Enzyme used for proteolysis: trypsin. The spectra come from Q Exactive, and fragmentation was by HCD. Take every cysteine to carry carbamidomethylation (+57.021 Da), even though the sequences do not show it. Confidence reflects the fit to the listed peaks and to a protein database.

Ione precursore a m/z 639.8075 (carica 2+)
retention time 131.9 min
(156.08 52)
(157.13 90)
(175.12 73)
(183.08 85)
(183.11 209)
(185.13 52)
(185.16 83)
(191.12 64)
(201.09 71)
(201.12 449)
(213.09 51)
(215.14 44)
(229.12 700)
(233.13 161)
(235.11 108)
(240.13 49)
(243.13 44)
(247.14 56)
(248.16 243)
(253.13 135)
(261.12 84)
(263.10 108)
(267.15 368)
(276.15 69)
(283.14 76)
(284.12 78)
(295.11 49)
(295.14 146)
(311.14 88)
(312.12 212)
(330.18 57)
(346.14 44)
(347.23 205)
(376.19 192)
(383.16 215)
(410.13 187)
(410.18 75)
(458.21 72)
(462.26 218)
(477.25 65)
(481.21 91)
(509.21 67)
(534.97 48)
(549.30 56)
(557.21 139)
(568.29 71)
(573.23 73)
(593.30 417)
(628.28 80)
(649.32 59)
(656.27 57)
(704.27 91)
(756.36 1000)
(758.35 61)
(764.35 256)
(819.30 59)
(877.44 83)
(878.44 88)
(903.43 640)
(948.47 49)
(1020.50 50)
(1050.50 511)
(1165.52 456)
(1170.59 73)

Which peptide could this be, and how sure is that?
1. IDFFYMDVTK (prob. 99%)

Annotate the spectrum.
| m/z | ion |
|---|---|
| 248.16 | y2 |
| 347.23 | y3 |
| 462.26 | y4 |
| 593.30 | y5 |
| 756.36 | y6 |
| 903.43 | y7 |
| 1050.50 | y8 |
| 1165.52 | y9 |
| 229.12 | b2 |
| 376.19 | b3 |
| 201.12 | a2 |
| 263.10 | internal DF |
| 267.15 | internal FF-CO |
| 283.14 | internal FY-CO |
| 295.11 | internal YM |
| 295.14 | internal FF |
| 311.14 | internal FY |
| 346.14 | internal MDV |
| 458.21 | internal FFY |
| 509.21 | internal YMDV |
| 557.21 | internal FYMD |
| 573.23 | internal DFFY |

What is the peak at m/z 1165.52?
For m/z 1165.52, the assignment is y9: the last 9 residues (DFFYMDVTK), charge 1+.

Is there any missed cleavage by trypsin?
Missed sites: 0.